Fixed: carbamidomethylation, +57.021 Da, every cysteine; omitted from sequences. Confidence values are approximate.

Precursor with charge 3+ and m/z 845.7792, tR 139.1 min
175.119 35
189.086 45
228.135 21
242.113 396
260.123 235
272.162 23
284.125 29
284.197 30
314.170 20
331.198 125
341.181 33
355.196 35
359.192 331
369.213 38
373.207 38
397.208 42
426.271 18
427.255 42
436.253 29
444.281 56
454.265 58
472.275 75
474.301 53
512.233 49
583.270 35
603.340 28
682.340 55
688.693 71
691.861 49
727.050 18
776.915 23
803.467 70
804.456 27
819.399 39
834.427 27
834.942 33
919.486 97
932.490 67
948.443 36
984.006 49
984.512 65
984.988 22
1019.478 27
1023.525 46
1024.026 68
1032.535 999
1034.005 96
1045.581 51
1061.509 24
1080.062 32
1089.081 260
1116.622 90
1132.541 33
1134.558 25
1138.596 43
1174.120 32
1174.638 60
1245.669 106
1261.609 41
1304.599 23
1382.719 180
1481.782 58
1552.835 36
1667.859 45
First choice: STAVLPEGIDAVHEALESLESVLR
Certainty: secure, 99%
Other candidates: none in contention
Mass error: -2.8 ppm | Intensity explained: 83% | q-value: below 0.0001 | Precursor neutral mass: 2534.316 Da | Stretches of unproven order: S1-T2, G8-I9, S18-L19, S21-L23
Identified fragments: 175.119 (y1), 474.301 (y4), 603.340 (y5), 803.467 (y7), 932.490 (y8), 1045.581 (y9), 1116.622 (y10), 1245.669 (y11), 1382.719 (y12), 691.861 (y12++), 1481.782 (y13), 1552.835 (y14), 776.915 (y14++), 1667.859 (y15), 834.427 (y15++), 919.486 (y17++), 984.006 (y18++), 1032.535 (y19++), 1089.081 (y20++), 1138.596 (y21++), 1174.120 (y22++), 189.086 (b2), 260.123 (b3), 359.192 (b4), 472.275 (b5), 1023.525 (y19-H2O++), 1024.026 (y19-NH3++), 1080.062 (y20-H2O++), 242.113 (b3-H2O), 341.181 (b4-H2O), 454.265 (b5-H2O), 331.198 (a4), 444.281 (a5), 284.125 (int PEG), 284.197 (int AVL), 314.170 (int EAL), 397.208 (int LPEG), 512.233 (int PEGID), 583.270 (int PEGIDA), 984.512 (y18++ isotope)

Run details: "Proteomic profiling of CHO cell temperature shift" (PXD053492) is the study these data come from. The sample under study is from Cricetulus griseus. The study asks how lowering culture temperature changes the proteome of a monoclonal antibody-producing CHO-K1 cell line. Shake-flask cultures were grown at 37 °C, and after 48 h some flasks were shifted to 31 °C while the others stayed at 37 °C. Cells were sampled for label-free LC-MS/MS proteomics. Sample conditions: strain: CHO-K1 (monoclonal antibody producing); material: cells; medium: SFM-II; treatment: temperature shift to 31 °C. Digest: trypsin. MS/MS on Orbitrap Eclipse, fragmentation by HCD.